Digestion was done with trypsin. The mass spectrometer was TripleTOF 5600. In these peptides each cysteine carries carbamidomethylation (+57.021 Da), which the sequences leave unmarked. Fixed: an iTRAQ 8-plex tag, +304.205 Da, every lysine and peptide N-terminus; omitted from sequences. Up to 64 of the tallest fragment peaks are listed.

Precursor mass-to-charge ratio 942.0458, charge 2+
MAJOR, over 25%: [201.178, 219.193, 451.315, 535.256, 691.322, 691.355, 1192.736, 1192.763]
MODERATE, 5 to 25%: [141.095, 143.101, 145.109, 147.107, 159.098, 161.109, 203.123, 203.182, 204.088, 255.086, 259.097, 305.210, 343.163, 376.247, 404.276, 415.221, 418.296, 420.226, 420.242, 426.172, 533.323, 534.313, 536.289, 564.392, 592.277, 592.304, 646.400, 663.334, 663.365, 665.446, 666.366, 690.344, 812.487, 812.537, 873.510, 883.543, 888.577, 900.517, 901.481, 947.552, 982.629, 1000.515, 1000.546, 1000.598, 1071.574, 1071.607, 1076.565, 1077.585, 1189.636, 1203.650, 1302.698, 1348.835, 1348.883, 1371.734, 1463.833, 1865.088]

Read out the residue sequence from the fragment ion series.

Precursor: m/z 942.0458; charge: 2+; neutral mass: 1882.077 Da.

y series, C-terminal residue first, counted from water plus a proton (19.018):
y1 451.315: +432.297 = K(+304.21)
y2 564.392: +113.077 = L/I
y3 665.446: +101.054 = T
y5 883.543: +218.097 = a mass that would fit A + F
y6 982.629: +99.086 = V
y8 1192.763: +210.134 = a mass that would fit L/I + P
y10 1348.835: +156.072 = a mass that would fit G + V
Remainder from the last y ion to MH+: 534.25 = a mass that would fit D + D, after taking off the terminal +304.21

b series, read from the N-terminus, beginning at a proton (1.007):
b1 420.242: +419.235 = D with the terminal +304.21
b2 535.256: +115.014 = D
b3 592.277: +57.021 = G
b4 691.355: +99.078 = V
b6 901.481: +210.126 = a mass that would fit L/I + P
b7 1000.546: +99.065 = V

These steps get as far as DDGV[210.126]V[218.097]TLK, leaving the gaps open. Any L could be I.

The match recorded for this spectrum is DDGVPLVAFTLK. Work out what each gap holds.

210.126 Da is PL, whose residues add up to 210.137.
218.097 Da is AF, whose residues add up to 218.106.
Peptide mass: 1882.103 Da (calculated).

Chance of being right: 0.99
Interpreted peaks:
305.210 → tag ion
420.242 → b1
451.315 → y1
535.256 → b2
564.392 → y2
592.277 → b3
646.400 → y9^2+
665.446 → y3
691.355 → b4
883.543 → y5
901.481 → b6
982.629 → y6
1000.546 → b7
1071.607 → b8
1192.763 → y8
1348.835 → y10